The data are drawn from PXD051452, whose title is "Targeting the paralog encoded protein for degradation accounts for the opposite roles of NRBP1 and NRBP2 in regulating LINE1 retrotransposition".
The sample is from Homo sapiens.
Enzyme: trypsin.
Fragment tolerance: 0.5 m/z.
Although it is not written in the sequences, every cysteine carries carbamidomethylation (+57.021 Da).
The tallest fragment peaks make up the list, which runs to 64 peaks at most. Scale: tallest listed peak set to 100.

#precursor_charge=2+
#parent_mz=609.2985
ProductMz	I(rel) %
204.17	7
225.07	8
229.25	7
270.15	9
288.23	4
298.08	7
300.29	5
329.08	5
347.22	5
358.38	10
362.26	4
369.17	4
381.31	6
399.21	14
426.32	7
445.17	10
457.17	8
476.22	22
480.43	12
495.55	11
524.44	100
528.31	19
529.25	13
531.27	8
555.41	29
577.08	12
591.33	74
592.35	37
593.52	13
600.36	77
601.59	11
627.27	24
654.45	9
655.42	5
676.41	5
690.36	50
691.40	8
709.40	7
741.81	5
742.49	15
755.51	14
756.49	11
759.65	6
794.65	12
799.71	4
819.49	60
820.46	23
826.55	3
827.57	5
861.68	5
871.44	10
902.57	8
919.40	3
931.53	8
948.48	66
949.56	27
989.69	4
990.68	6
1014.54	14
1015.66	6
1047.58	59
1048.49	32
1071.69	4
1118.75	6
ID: VAVEEVDEE(me)GK
Assignment confidence: 0.90
Modified residues: methylation on E9
Chemical formula: C51H84N12O22
Monoisotopic mass: 1216.5823 Da
Bonds covered: 9 of 10
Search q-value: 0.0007
Protein: Prelamin-A/C (LMNA, P02545)
Location: 440-450
Residues the ladder does not order: V1-A2
Peaks accounted for:
y2: 204.17
b3: 270.15
y3: 347.22
b4-H2O: 381.31
b4: 399.21
y4: 476.22
y9^2: 524.44
b5: 528.31
y5: 591.33
y5 iso1: 592.35
parent-H2O^2: 600.36
b6: 627.27
y6: 690.36
y6 iso1: 691.40
b7: 742.49
y7: 819.49
y7 iso1: 820.46
b8: 871.44
y8-NH3: 931.53
y8: 948.48
y8 iso1: 949.56
b9: 1014.54
b9 iso1: 1015.66
y9: 1047.58
y9 iso1: 1048.49
b10: 1071.69